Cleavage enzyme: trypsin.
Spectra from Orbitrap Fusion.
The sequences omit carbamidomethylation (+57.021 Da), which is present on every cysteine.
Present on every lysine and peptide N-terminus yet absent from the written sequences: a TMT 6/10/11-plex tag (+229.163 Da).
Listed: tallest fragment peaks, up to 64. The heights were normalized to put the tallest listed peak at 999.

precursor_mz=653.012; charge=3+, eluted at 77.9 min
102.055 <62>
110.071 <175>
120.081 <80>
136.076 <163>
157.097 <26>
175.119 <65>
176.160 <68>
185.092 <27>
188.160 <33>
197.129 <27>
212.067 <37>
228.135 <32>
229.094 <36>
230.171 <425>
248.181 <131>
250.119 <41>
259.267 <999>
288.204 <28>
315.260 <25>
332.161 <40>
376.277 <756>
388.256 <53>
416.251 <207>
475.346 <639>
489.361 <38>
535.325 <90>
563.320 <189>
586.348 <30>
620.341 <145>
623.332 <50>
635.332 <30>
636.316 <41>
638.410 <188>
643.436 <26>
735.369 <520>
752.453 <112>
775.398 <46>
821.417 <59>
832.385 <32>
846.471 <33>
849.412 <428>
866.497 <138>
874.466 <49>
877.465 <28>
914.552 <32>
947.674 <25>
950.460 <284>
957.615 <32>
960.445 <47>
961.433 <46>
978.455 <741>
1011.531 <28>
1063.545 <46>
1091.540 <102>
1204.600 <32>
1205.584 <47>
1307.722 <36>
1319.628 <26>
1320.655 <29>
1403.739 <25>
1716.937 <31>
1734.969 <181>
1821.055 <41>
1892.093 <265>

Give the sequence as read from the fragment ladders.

The precursor sits at m/z 653.012 with charge 3+, so the neutral mass is 1956.014 Da.

We read the y series from the C-terminus, starting from water plus a proton (19.018):
y1 376.277: +357.259 = K(+229.16)
y2 475.346: +99.069 = V
y3 638.410: +163.064 = Y
y4 752.453: +114.043 = N
y5 866.497: +114.044 = N
Spacing between the final y ion and MH+: 1090.52 = a gap, left open

b series, N-terminal residue first, counted from a proton (1.007):
b1 416.251: +415.244 = W with the terminal +229.16
b2 563.320: +147.069 = F
b3 620.341: +57.021 = G
b4 735.369: +115.028 = D
b5 849.412: +114.043 = N
b6 978.455: +129.043 = E
b7 1091.540: +113.085 = L/I
b8 1205.584: +114.044 = N
b9 1319.628: +114.044 = N
Taking water and the last b ion from MH+ leaves 619.38 = a gap, left open

Matched peptide: WFGDNELNNYVK. Calculated mass: 1956.015 Da. Telling L from I takes more than these masses.

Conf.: very strong, 99%
Peak assignments: 102.055 -> imm. E | 120.081 -> imm. F | 136.076 -> imm. Y | 228.135 -> int. LN | 229.094 -> int. NN | 230.171 -> intact tag | 376.277 -> y1 | 388.256 -> a1 | 416.251 -> b1 | 475.346 -> y2 | 535.325 -> a2 | 563.320 -> b2 | 620.341 -> b3 | 638.410 -> y3 | 735.369 -> b4 | 752.453 -> y4 | 821.417 -> a5 | 832.385 -> b5-NH3 | 849.412 -> b5 | 866.497 -> y5 | 950.460 -> a6 | 960.445 -> b6-H2O | 961.433 -> b6-NH3 | 978.455 -> b6 | 1063.545 -> a7 | 1091.540 -> b7 | 1205.584 -> b8 | 1319.628 -> b9